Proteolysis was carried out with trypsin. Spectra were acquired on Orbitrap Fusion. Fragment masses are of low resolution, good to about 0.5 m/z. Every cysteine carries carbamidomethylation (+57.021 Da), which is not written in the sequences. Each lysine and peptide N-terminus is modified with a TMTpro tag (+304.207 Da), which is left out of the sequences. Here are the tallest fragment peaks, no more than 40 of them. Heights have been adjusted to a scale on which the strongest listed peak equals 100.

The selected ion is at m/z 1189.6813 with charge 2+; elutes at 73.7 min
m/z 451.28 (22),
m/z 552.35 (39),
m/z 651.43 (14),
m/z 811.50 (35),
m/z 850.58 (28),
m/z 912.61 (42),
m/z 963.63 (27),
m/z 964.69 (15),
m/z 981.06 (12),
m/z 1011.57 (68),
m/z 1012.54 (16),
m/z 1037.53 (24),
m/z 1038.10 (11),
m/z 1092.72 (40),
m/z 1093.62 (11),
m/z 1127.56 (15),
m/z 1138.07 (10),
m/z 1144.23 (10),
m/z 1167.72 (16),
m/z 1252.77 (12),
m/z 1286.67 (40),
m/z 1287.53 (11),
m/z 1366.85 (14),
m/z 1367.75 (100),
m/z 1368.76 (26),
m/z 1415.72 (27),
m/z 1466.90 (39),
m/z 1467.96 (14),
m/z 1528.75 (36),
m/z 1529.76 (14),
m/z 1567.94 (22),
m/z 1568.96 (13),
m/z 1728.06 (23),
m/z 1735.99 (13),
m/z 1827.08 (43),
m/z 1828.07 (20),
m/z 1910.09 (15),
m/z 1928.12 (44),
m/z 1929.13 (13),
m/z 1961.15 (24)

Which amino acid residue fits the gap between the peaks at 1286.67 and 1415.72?
Taking the difference yields 129.05, in agreement with glutamate (E), residue mass 129.04.

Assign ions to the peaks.
451.28 -> y1; 552.35 -> y2; 651.43 -> y3; 811.50 -> y4; 912.61 -> y5; 1011.57 -> y6; 1286.67 -> y8; 1415.72 -> y9; 1528.75 -> y10; 1961.15 -> y11; 981.06 -> y11++; 850.58 -> b2; 963.63 -> b3; 1092.72 -> b4; 1252.77 -> b5; 1367.75 -> b6; 1466.90 -> b7; 1567.94 -> b8; 1728.06 -> b9; 1827.08 -> b10; 1928.12 -> b11; 1910.09 -> b11-H2O; 964.69 -> b3 isotope; 1012.54 -> y6 isotope; 1093.62 -> b4 isotope; 1287.53 -> y8 isotope; 1368.76 -> b6 isotope; 1467.96 -> b7 isotope; 1529.76 -> y10 isotope; 1568.96 -> b8 isotope; 1828.07 -> b10 isotope; 1929.13 -> b11 isotope

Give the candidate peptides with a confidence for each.
- LKLECDVTCVTK - firm